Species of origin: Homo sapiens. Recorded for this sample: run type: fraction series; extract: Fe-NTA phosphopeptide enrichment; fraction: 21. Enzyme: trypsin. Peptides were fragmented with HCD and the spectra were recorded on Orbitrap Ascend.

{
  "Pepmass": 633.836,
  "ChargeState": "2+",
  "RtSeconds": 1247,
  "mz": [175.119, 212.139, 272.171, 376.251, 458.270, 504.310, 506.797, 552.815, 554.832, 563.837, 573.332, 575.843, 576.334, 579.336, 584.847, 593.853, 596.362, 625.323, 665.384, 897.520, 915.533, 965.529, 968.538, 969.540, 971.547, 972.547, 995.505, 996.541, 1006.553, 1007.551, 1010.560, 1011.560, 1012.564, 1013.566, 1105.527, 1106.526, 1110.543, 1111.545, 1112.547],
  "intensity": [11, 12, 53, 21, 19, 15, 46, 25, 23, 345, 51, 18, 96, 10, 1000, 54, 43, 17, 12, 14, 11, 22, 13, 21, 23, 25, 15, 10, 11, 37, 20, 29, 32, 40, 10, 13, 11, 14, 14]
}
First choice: [+304.2071]-AQS[+79.9663]PARPR (99%)
Modifications: a TMTpro tag on the N-terminus and phosphorylation on S3 | Calculated monoisotopic mass: 1265.6566 Da | Share of listed intensity explained: 56% | Bonds covered: 5 of 7 | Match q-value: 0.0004 | Organism: Homo sapiens | Order not shown by the fragments: P4-R6
Fragment assignments: p-98^2 (584.847) | y2 (272.171) | b3-98 (573.332) | y5 (596.362) | b1 (376.251) | p-17^2 (625.323) | b2 (504.310) | b6 (995.505) | b6-98 (897.520) | y6-98 (665.384) | y1 (175.119) | y5-17 (579.336)